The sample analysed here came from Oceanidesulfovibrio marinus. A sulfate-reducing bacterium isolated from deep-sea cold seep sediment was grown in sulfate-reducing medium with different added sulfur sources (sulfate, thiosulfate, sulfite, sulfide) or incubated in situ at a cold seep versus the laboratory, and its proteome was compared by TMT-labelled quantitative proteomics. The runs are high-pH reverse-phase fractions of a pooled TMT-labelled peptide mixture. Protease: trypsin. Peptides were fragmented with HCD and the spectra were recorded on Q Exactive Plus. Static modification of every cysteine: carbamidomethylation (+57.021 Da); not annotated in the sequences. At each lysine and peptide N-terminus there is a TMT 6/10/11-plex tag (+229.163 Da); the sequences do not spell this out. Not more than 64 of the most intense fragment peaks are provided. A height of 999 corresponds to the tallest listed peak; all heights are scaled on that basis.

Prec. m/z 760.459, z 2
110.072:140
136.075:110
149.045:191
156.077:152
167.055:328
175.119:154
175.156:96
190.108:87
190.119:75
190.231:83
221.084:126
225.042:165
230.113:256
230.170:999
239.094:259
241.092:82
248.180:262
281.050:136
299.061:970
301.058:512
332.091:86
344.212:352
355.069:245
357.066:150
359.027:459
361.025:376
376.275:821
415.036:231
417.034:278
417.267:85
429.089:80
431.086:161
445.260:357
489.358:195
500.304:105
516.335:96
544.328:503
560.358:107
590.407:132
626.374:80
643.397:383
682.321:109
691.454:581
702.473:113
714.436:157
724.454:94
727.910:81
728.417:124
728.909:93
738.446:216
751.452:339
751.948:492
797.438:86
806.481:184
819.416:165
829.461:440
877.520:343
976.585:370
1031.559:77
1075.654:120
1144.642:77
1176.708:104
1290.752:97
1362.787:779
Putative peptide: NTVVADTTLK
Confidence in the match: 99%
Mods: only the fixed ones; Matched intensity: 46%; Backbone bonds with an ion: 9 of 9; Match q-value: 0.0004; Termini: one end was not made by the enzyme
Fragment annotation:
230.17,cleaved tag
344.21,b1
376.28,y1
417.27,a2
445.26,b2
489.36,y2
516.34,a3
544.33,b3
590.41,y3
626.37,b4-NH3
643.40,b4
691.45,y4
714.44,b5
751.45,precursor-H2O 2+
751.95,precursor-NH3 2+
806.48,y5
829.46,b6
877.52,y6
976.59,y7
1031.56,b8
1075.65,y8
1144.64,b9
1176.71,y9